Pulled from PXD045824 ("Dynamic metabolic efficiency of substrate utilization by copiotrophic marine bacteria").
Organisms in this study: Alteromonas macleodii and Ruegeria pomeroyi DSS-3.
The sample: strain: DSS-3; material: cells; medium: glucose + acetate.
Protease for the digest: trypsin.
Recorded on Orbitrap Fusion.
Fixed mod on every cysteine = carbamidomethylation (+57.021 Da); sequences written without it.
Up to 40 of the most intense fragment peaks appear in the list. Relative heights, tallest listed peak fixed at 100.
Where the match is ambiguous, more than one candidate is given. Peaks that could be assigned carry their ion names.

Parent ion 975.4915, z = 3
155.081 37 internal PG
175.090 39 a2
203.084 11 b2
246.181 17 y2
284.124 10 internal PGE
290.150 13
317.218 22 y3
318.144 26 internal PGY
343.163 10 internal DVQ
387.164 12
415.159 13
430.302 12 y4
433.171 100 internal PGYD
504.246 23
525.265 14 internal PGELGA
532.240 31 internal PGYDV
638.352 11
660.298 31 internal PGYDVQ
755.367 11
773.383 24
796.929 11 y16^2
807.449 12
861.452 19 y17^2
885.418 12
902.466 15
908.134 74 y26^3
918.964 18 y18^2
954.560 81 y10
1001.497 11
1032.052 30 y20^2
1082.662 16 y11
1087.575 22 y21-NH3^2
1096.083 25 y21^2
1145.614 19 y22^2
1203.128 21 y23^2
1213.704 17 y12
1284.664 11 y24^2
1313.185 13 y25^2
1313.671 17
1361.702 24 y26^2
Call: AMPGYDVQILDEGGHQMKPGELGAIAVK
Posterior probability: 99%
Modifications: none
Chemical formula: C128H206N34O40S2
Theoretical neutral mass: 2923.4572 Da
Precursor mass error: -1.5 ppm
Backbone bonds with an ion: 16 of 27
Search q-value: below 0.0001
Protein's organism: Ruegeria pomeroyi
Precursor neutral mass: 2923.453 Da